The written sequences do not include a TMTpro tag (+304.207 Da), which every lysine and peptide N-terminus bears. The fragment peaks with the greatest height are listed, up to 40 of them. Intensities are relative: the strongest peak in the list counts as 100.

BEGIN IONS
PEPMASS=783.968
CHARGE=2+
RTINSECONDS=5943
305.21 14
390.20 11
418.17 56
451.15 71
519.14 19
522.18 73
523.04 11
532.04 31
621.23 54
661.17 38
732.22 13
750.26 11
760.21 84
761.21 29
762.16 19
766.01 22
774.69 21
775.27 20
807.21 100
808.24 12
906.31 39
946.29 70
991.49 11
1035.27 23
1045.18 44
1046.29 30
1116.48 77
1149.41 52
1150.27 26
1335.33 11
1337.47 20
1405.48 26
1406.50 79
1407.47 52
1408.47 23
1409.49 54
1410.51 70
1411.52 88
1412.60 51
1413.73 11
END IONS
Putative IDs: {"LNEVGEVAK": "99%"}
Theoretical neutral mass: 1565.9274 Da
Intensity explained: 58%
Neutral mass: 1565.921 Da
Order not shown by the fragments: none
Peak assignments: 390.20 a1, 418.17 b1, 451.15 y1, 522.18 y2, 523.04 y2 isotope, 532.04 b2, 621.23 y3, 661.17 b3, 732.22 y4-H2O or a4, 750.26 y4, 760.21 b4, 761.21 b4 isotope, 774.69 prec-H2O^2, 807.21 y5, 808.24 y5 isotope, 906.31 y6, 946.29 b6, 1035.27 y7, 1116.48 b8, 1149.41 y8, 1150.27 y8 isotope

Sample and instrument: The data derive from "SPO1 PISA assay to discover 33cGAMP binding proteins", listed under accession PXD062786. Source species: Bacillus phage SPO1. Infected lysate plus ligand (200 µM) heated 48–58 °C; soluble fraction reduced, alkylated, precipitated, trypsin/LysC digested, TMTpro 16-plex labelled, pooled, high-pH fractionated (6); Orbitrap Eclipse with FAIMS, 180-min nanoLC, SPS-MS3 quantification. Proteolysis: trypsin. For these measurements the instrument was Orbitrap Eclipse and fragmentation was done by CID. The fragment scans are low resolution (about ±0.5 m/z).